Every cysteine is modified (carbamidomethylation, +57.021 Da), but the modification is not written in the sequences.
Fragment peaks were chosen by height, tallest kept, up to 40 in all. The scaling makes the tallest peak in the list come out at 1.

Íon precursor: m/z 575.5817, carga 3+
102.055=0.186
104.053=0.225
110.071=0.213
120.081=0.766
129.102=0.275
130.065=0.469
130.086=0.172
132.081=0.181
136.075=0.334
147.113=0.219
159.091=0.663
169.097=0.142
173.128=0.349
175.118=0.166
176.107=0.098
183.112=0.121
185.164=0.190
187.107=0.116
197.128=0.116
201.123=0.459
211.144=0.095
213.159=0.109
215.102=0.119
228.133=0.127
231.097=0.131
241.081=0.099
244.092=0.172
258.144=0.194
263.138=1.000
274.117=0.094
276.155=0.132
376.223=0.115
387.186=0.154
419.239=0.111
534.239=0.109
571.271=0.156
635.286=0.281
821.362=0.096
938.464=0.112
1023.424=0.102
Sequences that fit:
1) VDLNEMSDWTEEEK (confidence 99%)
Modified residues: none | Molecular formula: C72H109N17O30S | Calculated monoisotopic mass: 1723.7247 Da | Matched intensity: 36% | Bond coverage: 8 of 13 | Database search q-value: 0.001 | Stretches of unproven order: V1-D2, L3-E5, S7-D8
Peak labels:
102.055  Imm-E
104.053  Imm-M
129.102  y1-H2O
130.086  y1-NH3
147.113  y1
159.091  Imm-W
187.107  a2
215.102  b2
258.144  y2-H2O
276.155  y2
387.186  y3-H2O
534.239  y4
571.271  b5
635.286  y5
821.362  y6
1023.424  y8

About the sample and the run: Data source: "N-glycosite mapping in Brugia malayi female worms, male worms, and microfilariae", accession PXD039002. Source species: Brugia malayi. Sample conditions: material: microfilariae; time: microfilariae; treatment: PNGase F deglycosylation in 18O water; extract: total tryptic peptides (no enrichment). Cleaved with trypsin. For these measurements the instrument was Q Exactive and fragmentation was done by HCD.